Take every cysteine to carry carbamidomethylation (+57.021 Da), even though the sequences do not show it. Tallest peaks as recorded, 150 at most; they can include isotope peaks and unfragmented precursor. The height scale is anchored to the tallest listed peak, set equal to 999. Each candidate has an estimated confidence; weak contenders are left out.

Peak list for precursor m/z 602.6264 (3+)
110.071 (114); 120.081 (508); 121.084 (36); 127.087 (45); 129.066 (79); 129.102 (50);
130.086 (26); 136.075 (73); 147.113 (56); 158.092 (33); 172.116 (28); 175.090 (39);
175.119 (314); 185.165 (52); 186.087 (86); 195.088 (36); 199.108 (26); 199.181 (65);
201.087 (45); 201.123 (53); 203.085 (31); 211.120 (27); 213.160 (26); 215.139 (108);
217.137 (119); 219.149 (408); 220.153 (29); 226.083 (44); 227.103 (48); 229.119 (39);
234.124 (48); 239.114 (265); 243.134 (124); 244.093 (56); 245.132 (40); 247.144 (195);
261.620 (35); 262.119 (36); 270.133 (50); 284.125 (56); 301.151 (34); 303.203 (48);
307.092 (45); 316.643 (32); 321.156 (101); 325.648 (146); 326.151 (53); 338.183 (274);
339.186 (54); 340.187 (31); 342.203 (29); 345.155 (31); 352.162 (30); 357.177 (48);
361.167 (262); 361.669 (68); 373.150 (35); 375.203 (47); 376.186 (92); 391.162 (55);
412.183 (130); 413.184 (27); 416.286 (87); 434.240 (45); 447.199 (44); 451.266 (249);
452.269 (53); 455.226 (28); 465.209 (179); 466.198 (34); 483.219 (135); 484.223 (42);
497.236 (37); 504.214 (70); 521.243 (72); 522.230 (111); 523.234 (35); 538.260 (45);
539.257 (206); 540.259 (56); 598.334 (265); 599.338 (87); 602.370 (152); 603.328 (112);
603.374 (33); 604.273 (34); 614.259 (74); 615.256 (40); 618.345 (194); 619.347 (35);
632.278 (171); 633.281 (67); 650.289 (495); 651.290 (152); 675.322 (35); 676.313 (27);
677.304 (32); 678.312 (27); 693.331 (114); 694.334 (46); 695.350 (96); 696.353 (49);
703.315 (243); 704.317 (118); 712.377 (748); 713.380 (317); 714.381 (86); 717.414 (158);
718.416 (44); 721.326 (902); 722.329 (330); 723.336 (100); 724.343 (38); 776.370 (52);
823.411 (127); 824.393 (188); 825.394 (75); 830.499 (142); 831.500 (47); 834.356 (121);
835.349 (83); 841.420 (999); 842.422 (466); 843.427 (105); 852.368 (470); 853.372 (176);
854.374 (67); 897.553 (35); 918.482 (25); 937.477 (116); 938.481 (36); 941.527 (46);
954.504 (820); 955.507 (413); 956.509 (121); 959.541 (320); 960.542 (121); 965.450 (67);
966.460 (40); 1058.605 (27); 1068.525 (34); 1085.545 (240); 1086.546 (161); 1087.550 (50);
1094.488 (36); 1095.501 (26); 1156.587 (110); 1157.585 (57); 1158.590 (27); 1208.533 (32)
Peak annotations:
ion	m/z
y1	175.119
y2	338.183
y3	451.266
y4	598.334
y5	712.377
y6	841.420
y7	954.504
y8	1085.545
y9	1156.587
b2	239.114
b4	465.209
b5	522.230
b5++	261.620
b6	650.289
b6++	325.648
b7	721.326
b7++	361.167
b8	852.368
b9	965.450
b10	1094.488
b11	1208.533
y1-NH3	158.092
y2-NH3	321.156
y3-NH3	434.240
y5-NH3	695.350
y6-H2O	823.411
y6-NH3	824.393
y7-NH3	937.477
y8-NH3	1068.525
b4-H2O	447.199
b6-H2O	632.278
b6-H2O++	316.643
b7-H2O	703.315
b7-H2O++	352.162
b8-H2O	834.356
a2	211.120
a7	693.331
int. AM-CO	175.090
int. GQ	186.087
int. TP	199.108
int. AM	203.085
int. LE-CO	215.139
int. ML-CO	217.137
int. EN-H2O	226.083
int. PE	227.103
int. NF-CO	234.124
int. LE	243.134
int. EN	244.093
int. ML	245.132
int. NF	262.119
int. PEG	284.125
int. LEN	357.177
int. ENF-H2O	373.150
int. NFL	375.203
int. ENF	391.162
int. PEGQ	412.183
int. PEGQA	483.219
int. PEGQAM	614.259
imm. H	110.071
imm. F	120.081
imm. Y	136.075
imm. F iso1	121.084
b6++ iso1	326.151
y2 iso1	339.186
b7++ iso1	361.669
int. PEGQ iso1	413.184
y3 iso1	452.269
int. PEGQA iso1	484.223
b5 iso1	523.234
y4 iso1	599.338
int. PEGQAM iso1	615.256
b6-H2O iso1	633.281
b6 iso1	651.290
a7 iso1	694.334
y5-NH3 iso1	696.353
b7-H2O iso1	704.317
y5 iso1	713.380
y5 iso2	714.381
b7 iso1	722.329
b7 iso2	723.336
b7 iso3	724.343
y6-NH3 iso1	825.394
y6 iso1	842.422
y6 iso2	843.427
b8 iso1	853.372
b8 iso2	854.374
y7-NH3 iso1	938.481
y7 iso1	955.507
y7 iso2	956.509
b9 iso1	966.460
y8 iso1	1086.546
y8 iso2	1087.550
y9 iso1	1157.585
y9 iso2	1158.590
Sequence: HTPEGQAMLENFLYR, probability 99%
Calculated monoisotopic mass: 1804.8567 Da | Precursor error: +0.4 ppm | Bond coverage: 12 of 14 | Observed mass: 1804.857 Da | Residues the ladder does not order: H1-T2, P3-E4
Likely co-fragmented peptide: FVELVSDLGVK, charge 2, m/z 603.34; its peaks: y1 147.113, b2 247.144, y3 303.203, b3 376.186, y4 416.286, y6 618.345, y7 717.414, y8 830.499, y9 959.541, y10 1058.605

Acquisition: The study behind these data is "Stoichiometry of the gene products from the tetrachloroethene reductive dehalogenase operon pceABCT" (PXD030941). Origin (species): Dehalobacter restrictus. The digestion used trypsin. The peptide ions were fragmented by HCD; the mass spectrometer was Orbitrap Exploris 480.